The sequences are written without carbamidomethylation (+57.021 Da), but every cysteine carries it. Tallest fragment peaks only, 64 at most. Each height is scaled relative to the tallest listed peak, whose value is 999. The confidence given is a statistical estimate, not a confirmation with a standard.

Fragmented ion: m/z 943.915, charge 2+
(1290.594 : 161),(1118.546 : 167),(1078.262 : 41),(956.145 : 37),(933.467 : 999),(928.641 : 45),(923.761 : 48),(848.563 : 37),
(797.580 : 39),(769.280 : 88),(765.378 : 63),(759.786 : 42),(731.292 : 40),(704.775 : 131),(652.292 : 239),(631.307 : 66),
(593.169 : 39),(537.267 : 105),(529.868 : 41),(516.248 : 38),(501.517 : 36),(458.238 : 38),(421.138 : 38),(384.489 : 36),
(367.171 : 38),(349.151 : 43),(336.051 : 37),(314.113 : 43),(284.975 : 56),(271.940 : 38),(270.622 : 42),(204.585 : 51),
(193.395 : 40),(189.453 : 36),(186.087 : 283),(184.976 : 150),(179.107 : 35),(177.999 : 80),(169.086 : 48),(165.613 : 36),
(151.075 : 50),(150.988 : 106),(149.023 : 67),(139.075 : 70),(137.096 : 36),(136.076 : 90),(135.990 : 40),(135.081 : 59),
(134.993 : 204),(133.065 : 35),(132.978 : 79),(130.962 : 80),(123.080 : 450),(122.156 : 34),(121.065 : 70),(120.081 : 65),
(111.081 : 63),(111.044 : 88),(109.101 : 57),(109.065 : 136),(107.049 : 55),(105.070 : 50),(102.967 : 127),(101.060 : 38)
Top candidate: GQYTM[Oxidation]GDGQPAIDDFQK
P(correct): 0.99
Mods: oxidation on M5
Calculated mass: 1885.8152 Da
Explained intensity: 40%
Backbone bonds with an ion: 8 of 16
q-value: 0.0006
From protein: Bicarbonate-binding protein CmpA (cmpA, Q55460)
Protein positions: 333-349
Fragment annotation: 120.08 (imm(F)) | 136.08 (imm(Y)) | 186.09 (b2) | 349.15 (b3) | 421.14 (int. TM[Oxidation]GD) | 537.27 (y4) | 652.29 (y5) | 765.38 (y6) | 769.28 (b7) | 933.47 (y8) | 1118.55 (y10) | 1290.59 (y12)

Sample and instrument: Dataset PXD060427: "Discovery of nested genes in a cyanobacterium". The sample was obtained from Synechocystis sp. PCC 6803. Sample conditions: strain: PCC 6803; material: cells; genotype: wild type with plasmid pVZ322S expressing Slr1079-3xFLAG; treatment: bait: Slr1079-3xFLAG; time: 24 h after rhamnose induction; medium: CD medium (high-density cultivation); extract: anti-FLAG co-immunoprecipitation eluate. Protease for the digest: trypsin. The spectra were recorded on Q Exactive HF. Fragment peaks have been charge-reduced to 1+ wherever their charge could be determined.